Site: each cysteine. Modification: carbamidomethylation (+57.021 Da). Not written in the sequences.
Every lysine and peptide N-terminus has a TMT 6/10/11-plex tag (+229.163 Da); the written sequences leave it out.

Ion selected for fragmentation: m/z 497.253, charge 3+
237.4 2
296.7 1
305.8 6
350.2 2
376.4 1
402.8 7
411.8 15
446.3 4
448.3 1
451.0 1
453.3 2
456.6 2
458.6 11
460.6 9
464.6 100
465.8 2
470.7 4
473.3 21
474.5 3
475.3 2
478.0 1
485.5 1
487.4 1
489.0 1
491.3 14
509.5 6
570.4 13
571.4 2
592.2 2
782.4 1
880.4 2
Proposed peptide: QET[Phospho]PDHPK
Estimated confidence: 99%
Mods: phosphorylation on T3
Molecular formula: C56[13C]8H103N14[15N]2O22P
Monoisotopic mass: 1488.7380 Da
Share of listed intensity explained: 80%
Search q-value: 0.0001
From protein: Diacylglycerol kinase gamma (Dgkg, Q91WG7)
Residues: 85-92
Observed mass: 1488.737 Da
Residues whose order the peaks leave open: Q1-T3, P4-D5, P7-K8
Fragment annotation: 473.3 = y2, 305.8 = y3^2+, 411.8 = y5^2+, 880.4 = b5, 402.8 = y5-18^2+, 570.4 = b3-98, 782.4 = b5-98, 460.6 = b6-98^2+, 464.6 = precursor-98^3+, 491.3 = precursor-18^3+, 474.5 = y2 isotope, 571.4 = b3-98 isotope

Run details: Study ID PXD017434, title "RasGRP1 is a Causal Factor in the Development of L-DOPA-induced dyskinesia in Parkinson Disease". The material is from Mus musculus. The sample: material: striatum; treatment: L-DOPA; extract: phosphopeptide enrichment (Fe-NTA). The digest was prepared with trypsin. Peptides were fragmented with CID and the spectra were recorded on Orbitrap Fusion. MS2 resolution: low (0.5 m/z tolerance).